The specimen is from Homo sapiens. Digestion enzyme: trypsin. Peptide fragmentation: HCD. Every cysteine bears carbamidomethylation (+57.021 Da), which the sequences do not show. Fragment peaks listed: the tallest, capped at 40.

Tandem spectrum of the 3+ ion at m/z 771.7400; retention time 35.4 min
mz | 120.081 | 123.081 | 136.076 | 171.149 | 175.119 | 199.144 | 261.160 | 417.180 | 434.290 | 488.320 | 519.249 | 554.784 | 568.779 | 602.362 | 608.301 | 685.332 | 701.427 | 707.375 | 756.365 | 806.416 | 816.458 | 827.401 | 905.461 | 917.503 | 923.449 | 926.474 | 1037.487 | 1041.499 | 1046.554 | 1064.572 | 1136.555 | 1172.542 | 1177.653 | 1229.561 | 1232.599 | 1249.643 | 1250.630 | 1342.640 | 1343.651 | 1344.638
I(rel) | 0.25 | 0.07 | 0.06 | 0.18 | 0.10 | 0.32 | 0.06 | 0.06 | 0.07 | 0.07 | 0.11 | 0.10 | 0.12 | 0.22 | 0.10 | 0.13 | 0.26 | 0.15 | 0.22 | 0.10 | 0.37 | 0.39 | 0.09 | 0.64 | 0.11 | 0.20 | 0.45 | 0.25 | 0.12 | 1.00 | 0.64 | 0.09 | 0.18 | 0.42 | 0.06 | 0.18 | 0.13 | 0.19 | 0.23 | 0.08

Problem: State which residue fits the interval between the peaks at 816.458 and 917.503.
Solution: The residue mass of threonine (T) is 101.048, which matches the gap of 101.045.

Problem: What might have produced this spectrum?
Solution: {"EN[+0.9840]ILHVSENVIFTDVNSILR": "99%"}

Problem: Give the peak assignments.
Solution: [(120.081, "F immonium"), (175.119, "y1"), (261.160, "int. IF"), (488.320, "y4"), (519.249, "b9++"), (568.779, "b10++"), (602.362, "y5"), (608.301, "b5"), (701.427, "y6"), (707.375, "b6"), (816.458, "y7"), (917.503, "y8"), (923.449, "b8"), (1037.487, "b9"), (1046.554, "y9-H2O"), (1064.572, "y9"), (1136.555, "b10"), (1177.653, "y10"), (1232.599, "b11-NH3"), (1249.643, "b11")]

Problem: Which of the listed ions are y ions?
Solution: y1, y4, y5, y6, y7, y8, y9 and y10.

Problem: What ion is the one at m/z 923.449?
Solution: The ion b8 gives the peak at m/z 923.449; it corresponds to the first 8 residues (ENILHVSE), charge 1+.

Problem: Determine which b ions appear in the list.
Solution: b5, b6, b8, b9, b10 and b11.